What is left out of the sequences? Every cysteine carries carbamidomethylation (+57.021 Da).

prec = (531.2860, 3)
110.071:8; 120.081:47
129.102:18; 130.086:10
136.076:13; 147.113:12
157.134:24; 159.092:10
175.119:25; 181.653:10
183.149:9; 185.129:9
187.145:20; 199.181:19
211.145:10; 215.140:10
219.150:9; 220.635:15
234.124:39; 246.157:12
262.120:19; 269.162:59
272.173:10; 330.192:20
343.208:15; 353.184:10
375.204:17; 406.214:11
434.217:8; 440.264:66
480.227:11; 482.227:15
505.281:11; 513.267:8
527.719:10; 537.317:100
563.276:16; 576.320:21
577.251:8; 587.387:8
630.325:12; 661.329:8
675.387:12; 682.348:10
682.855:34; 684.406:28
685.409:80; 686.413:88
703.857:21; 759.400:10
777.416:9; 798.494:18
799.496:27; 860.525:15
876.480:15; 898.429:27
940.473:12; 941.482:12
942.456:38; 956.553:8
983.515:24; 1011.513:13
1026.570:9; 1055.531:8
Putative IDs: {"LLGSFELTGIPPAPR, carrying an aluminium ion in place of three protons (+23.958 Da) at an undetermined site": "low"}
Ions assigned:
Imm-F 120.081
y1 175.119
a2 199.181
y4(2+) 220.635
y5(2+) 269.162
y2 272.173
y3 343.208
y4 440.264
y5 537.317
b9 942.456
b10 1055.531

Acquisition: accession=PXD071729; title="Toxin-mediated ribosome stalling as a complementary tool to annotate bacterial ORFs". Sample: Mycobacterium tuberculosis H37Rv. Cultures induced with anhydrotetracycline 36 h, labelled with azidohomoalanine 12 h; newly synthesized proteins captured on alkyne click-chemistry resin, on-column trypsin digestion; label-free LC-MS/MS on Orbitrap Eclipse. Digestion of the proteins employed trypsin. The measurements were made on Orbitrap Eclipse.